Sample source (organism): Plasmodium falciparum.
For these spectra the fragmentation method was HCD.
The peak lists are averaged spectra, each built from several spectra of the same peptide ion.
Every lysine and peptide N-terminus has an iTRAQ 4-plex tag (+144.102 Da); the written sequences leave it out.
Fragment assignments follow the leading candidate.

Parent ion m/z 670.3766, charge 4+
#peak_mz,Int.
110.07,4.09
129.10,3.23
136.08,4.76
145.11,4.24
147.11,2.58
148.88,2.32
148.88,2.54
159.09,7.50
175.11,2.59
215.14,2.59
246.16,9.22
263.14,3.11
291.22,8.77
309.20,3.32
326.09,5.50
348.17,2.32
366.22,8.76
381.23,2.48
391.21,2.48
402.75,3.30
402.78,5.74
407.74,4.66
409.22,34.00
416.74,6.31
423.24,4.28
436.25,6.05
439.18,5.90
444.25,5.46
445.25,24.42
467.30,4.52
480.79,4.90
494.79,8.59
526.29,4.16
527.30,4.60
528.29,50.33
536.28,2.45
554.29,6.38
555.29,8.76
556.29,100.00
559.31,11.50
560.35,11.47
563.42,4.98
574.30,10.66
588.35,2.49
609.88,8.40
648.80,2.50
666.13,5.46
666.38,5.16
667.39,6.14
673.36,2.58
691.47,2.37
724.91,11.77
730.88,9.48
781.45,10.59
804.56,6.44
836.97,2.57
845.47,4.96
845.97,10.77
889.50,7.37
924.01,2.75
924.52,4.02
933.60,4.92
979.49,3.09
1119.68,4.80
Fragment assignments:
b6(2+): 445.25
y9(2+): 724.91
b8(2+): 559.31
y6(2+): 560.35
y11(2+): 845.97
y10(2+): 781.45
b11(2+): 730.88
y1: 291.22
b4(2+): 366.22
b7(2+): 494.79
y7(2+): 609.88
immonium W: 159.09
b6: 889.50
y4: 804.56
b5(2+): 416.74
y8(2+): 667.39
b6-H2O(2+): 436.25
y4(2+): 402.78
parent-NH3(4+): 666.13
parent-NH3(4+)+i: 666.38
y2: 563.42
y5: 933.60
y6: 1119.68
b5-H2O(2+): 407.74
y5(2+): 467.30
intact tag: 145.11
y13(2+)+i: 924.52
b3(2+): 309.20
y13(2+): 924.01
b10(2+): 673.36
y11-H2O(2+): 836.97
y3: 691.47
Best candidate: KAENTGVELDDVWELQKK
Match confidence: near certain
Modified residues: only the fixed ones; Chemical formula: C108[13C]12H196N28[15N]4O36; Calculated monoisotopic mass: 2677.4774 Da; Intensity explained: 42%; Backbone bonds with an ion: 15 of 17; Order not fixed by the main ion series: K1-E3